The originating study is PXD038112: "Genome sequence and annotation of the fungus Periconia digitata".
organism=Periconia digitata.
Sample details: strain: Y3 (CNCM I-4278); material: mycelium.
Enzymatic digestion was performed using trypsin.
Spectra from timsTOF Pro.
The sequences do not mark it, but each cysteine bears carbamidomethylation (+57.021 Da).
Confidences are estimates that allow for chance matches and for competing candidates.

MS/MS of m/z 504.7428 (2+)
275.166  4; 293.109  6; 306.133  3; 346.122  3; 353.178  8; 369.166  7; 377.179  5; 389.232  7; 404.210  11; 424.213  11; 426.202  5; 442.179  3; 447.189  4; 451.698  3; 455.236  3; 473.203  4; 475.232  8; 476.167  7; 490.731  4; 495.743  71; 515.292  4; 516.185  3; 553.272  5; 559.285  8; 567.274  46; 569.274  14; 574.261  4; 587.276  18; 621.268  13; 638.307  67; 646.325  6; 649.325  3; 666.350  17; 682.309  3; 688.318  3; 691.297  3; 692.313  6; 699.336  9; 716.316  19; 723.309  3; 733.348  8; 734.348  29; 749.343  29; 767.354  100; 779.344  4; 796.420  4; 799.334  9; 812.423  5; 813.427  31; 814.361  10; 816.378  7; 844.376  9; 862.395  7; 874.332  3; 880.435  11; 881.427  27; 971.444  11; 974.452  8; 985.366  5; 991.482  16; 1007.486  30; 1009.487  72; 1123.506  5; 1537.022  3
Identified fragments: y_6 at 767.354 | prec-H2O^2 at 495.743 | y_5 at 638.307 | y_4 at 567.274 | b_6 at 734.348 | y_6-H2O at 749.343 | b_6-H2O at 716.316 | b_5-H2O at 587.276 | y_3 at 404.210 | b_4-H2O at 424.213 | y_7 at 880.435 | b_7-H2O at 844.376 | b_3-H2O at 353.178 | b_7 at 862.395 | YE internal at 293.109 | y_2 at 275.166
Proposed sequence: QIEAYEQK
How sure: 90%
Lower-ranked matches: none
Elemental formula: C44H69N11O16
Explained intensity: 51%
Backbone bonds with an ion: 7 of 7
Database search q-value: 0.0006
Species: Periconia digitata
Order not shown by the fragments: none